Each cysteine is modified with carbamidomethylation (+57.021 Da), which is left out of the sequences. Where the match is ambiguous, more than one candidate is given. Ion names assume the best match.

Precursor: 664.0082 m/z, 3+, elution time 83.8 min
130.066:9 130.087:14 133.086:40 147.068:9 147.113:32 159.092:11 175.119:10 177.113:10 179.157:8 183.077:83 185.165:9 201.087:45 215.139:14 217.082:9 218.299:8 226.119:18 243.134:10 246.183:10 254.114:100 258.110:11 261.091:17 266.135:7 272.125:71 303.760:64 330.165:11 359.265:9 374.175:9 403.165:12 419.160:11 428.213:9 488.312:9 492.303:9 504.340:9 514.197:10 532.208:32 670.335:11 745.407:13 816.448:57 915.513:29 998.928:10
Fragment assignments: 147.113 (y1 +K), 246.183 (y2 +V), 359.265 (y3 +L), 488.312 (y4 +E), 745.407 (y6 +QE), 816.448 (y7 +A), 915.513 (y8 +V), 201.087 (b2 +(ac)-AS), 272.125 (b3 +A), 403.165 (b4 +M), 532.208 (b5 +E), 130.087 (y1-NH3), 183.077 (b2-H2O), 254.114 (b3-H2O), 514.197 (b5-H2O), 215.139 (int LT), 217.082 (int SE), 243.134 (int EL), 258.110 (int QE), 261.091 (int ME), 330.165 (int SEI), 374.175 (int MEL), 419.160 (int SAME), 428.213 (int VAQE)
Call: (ac)-ASAMELTSEIVAQEELVK
How sure: 0.99
Alternatives: nothing close
Mods: acetylation on the N-terminus; Formula: C85H144N20O32S; Error: +2.6 ppm; Backbone bonds with an ion: 11 of 17; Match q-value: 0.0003; From protein: Tryptophan--tRNA ligase, cytoplasmic (WARS1, A0A9L0R368); Protein positions: 2-19; Taxon: Equus caballus; Order not shown by the fragments: A1-S2, L6-I10, Q13-E14

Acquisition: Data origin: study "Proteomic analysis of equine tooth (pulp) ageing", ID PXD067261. The analysed material came from Equus caballus. The sample: material: dental pulp of cheek tooth; extract: guanidine hydrochloride extract. The protease used was trypsin. For these measurements the instrument was Q Exactive HF.